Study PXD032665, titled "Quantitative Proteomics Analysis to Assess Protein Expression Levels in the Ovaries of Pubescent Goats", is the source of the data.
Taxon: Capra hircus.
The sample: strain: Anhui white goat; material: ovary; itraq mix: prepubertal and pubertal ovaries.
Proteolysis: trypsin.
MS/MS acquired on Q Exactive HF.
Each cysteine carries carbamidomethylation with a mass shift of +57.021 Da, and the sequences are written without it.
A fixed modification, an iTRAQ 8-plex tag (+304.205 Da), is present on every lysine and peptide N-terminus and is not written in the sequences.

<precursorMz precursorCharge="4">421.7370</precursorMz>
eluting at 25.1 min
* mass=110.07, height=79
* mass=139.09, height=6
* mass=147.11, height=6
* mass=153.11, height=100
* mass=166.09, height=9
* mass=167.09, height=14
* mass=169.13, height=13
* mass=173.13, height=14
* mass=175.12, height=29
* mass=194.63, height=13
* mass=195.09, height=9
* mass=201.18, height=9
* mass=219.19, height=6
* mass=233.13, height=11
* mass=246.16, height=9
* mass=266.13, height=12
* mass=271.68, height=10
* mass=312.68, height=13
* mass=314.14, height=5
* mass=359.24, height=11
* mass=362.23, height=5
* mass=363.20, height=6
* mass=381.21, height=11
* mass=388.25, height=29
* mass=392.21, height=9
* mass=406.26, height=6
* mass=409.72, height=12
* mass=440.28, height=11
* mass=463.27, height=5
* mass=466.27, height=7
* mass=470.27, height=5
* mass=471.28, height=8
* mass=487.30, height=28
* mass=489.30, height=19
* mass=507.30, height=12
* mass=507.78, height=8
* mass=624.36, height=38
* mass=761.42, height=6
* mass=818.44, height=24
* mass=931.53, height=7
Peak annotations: 110.07 H immonium | 167.09 internal GH-CO | 175.12 y1 | 195.09 internal GH | 246.16 y2 | 266.13 internal HQ | 312.68 y5^2+ | 359.24 y3 | 381.21 y6^2+ | 406.26 b1 | 409.72 y7^2+ | 466.27 y8^2+ | 470.27 y4-NH3 | 487.30 y4 | 489.30 b2-H2O | 507.30 b2 | 624.36 y5 | 761.42 y6 | 818.44 y7 | 931.53 y8
Call: TTVM(+15.99)IGHHQLAR
Reliability: 99%
Chemical formula: C65[13C]7H122N23[15N]O20S
Mass error: -0.2 ppm
Matched intensity: 55%
Bond coverage: 10 of 11
Neutral mass: 1682.919 Da
Order not shown by the fragments: V3-M4